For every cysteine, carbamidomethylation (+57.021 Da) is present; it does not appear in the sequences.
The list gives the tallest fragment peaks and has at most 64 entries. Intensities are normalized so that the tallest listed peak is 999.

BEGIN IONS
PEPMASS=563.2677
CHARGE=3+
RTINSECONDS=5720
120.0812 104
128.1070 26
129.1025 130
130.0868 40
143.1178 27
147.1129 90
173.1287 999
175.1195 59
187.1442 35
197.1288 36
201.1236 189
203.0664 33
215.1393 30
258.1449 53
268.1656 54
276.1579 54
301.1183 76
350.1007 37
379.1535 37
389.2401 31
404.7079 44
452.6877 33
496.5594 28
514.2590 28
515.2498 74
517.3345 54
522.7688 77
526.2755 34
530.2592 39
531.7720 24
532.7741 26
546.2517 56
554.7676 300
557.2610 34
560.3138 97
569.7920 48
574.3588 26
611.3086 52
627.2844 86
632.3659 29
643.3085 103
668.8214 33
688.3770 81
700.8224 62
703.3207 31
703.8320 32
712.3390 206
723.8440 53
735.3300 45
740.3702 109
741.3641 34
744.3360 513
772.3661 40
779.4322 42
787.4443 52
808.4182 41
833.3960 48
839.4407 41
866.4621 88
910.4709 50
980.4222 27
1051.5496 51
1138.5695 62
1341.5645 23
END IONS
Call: SLSDM[+15.9949]SGQSFDKIEK (secure, 99%)
Modified residues: oxidation on M5; Molecular formula: C70H114N18O28S; Calculated mass: 1686.7771 Da; Share of listed intensity explained: 62%; Cleavages seen: 12 of 14; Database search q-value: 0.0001; Stretches of unproven order: S1-L2, G7-Q8
Peak annotations: 120.08 imm F, 129.10 y(1)-H2O, 130.09 y(1)-NH3, 147.11 y(1), 173.13 a(2), 201.12 b(2), 203.07 int(SD), 258.14 y(2)-H2O, 276.16 y(2), 350.10 int(SDM[+15.9949]), 389.24 y(3), 496.56 y(13)+++, 517.33 y(4), 526.28 y(9)++, 557.26 parent-H2O+++, 569.79 y(10)++, 611.31 y(11)-CH4SO++, 632.37 y(5), 643.31 y(11)++, 668.82 y(12)-CH4SO++, 700.82 y(12)++, 712.34 y(13)-CH4SO++, 735.33 y(13)-H2O++, 744.34 y(13)++, 779.43 y(6), 866.46 y(7), 1051.55 y(9), 1138.57 y(10)

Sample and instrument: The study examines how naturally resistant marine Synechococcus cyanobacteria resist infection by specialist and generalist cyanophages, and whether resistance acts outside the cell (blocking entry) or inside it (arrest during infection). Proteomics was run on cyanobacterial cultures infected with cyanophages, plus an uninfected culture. Experimental condition: organism: Synechococcus; treatment: cyanophage infection. Protease: trypsin. MS2 spectra: HCD, acquired on Q Exactive.